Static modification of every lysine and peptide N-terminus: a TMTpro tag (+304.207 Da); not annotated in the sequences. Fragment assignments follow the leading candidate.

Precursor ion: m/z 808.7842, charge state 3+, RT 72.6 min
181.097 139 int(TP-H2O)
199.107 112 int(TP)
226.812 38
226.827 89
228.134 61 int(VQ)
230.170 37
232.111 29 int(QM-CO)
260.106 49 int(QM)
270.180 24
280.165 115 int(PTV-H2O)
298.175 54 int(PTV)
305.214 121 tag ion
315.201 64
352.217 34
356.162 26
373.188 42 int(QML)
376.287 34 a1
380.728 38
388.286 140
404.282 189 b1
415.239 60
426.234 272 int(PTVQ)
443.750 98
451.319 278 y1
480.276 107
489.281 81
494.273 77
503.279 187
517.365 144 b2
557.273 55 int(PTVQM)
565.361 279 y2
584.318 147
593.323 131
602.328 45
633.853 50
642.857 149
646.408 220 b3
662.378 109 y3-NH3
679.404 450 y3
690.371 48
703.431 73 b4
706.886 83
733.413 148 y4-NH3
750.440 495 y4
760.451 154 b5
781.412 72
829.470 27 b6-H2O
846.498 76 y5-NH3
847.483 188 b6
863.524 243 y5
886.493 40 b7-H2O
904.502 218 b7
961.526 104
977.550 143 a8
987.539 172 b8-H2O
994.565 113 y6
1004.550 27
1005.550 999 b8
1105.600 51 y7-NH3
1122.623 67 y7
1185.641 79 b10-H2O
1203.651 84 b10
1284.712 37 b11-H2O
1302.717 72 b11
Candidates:
#1 VLEGGSGTPTVQMLANNK, confident
Monoisotopic mass: 2423.3339 Da
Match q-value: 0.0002
Protein's organism: Bdellovibrio bacteriovorus
Observed mass: 2423.331 Da
Residues whose order the peaks leave open: P9-T10

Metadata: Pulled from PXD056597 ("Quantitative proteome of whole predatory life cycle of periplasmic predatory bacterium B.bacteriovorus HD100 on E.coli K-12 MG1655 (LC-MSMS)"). The sample material stems from Bdellovibrio bacteriovorus HD100. Digest: trypsin. What were the spectra measured on? Orbitrap Fusion Lumos.